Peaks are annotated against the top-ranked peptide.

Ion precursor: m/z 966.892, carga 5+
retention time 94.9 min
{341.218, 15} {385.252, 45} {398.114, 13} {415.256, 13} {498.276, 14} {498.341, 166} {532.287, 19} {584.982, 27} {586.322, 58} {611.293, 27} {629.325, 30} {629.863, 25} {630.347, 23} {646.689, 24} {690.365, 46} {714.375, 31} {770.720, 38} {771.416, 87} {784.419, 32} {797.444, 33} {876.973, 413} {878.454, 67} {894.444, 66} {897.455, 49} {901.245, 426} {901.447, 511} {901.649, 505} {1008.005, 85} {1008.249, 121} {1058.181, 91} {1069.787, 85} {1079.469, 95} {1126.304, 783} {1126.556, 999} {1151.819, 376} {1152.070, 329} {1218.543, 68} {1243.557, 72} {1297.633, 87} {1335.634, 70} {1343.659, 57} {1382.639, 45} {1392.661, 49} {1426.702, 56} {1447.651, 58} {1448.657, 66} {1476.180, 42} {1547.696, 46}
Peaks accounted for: y(3)+ at 385.25 | y(4)+ at 498.34 | y(13)++ at 771.42 | y(15)++ at 876.97 | y(15)+++ at 584.98 | y(17)+++ at 646.69 | b(13)+ at 1547.70 | b(22)++ at 1382.64 | y(12)-NH3++ at 714.38
Best candidate: DITPQTFHSYLEDIINYRWELEEGKPNPLREASFQDLPLR, 60%
Observed mass: 4829.424 Da

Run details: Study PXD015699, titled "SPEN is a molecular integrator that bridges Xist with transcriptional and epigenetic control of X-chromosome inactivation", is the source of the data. Source species: Mus musculus. Sample conditions: material: nuclear extract; extract: GFP-trap immunoprecipitate. The protease here was trypsin. Note that the data were acquired on Q Exactive HF-X with HCD fragmentation.